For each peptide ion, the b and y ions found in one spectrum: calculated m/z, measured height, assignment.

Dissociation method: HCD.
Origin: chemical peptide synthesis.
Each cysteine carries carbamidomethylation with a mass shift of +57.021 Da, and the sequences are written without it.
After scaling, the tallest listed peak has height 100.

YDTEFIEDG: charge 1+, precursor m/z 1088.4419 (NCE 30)
279.098 84.9 "b2"
320.109 21.2 "y3"
380.145 84.9 "b3"
509.188 100.0 "b4"
656.256 88.9 "b5"
769.340 10.1 "b6"

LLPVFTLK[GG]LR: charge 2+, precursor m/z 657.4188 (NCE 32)
175.119 4.0 "y1"
227.175 8.0 "b2"
288.203 5.0 "y2"
324.228 2.0 "b3"
446.274 3.0 "y6^2"
495.808 1.0 "y7^2"
530.341 14.0 "y3"
544.335 62.0 "y8^2"
600.877 3.0 "y9^2"
643.425 14.0 "y4"
744.473 32.0 "y5"
891.541 100.0 "y6"
990.609 18.0 "y7"
1087.662 47.0 "y8"

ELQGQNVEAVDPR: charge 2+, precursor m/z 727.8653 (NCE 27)
175.119 3.0 "y1"
243.134 7.0 "b2"
272.172 100.0 "y2"
371.193 11.0 "b3"
387.199 47.0 "y3"
428.214 2.0 "b4"
486.267 11.0 "y4"
556.273 3.0 "b5"
557.304 31.0 "y5"
606.802 16.0 "y11^2"
663.344 3.0 "y12^2"
670.315 5.0 "b6"
686.347 54.0 "y6"
769.384 8.0 "b7"
785.415 21.0 "y7"
898.427 2.0 "b8"
899.458 42.0 "y8"
969.464 2.0 "b9"
1027.517 9.0 "y9"
1068.532 6.0 "b10"
1084.538 52.0 "y10"
1183.559 2.0 "b11"
1212.597 9.0 "y11"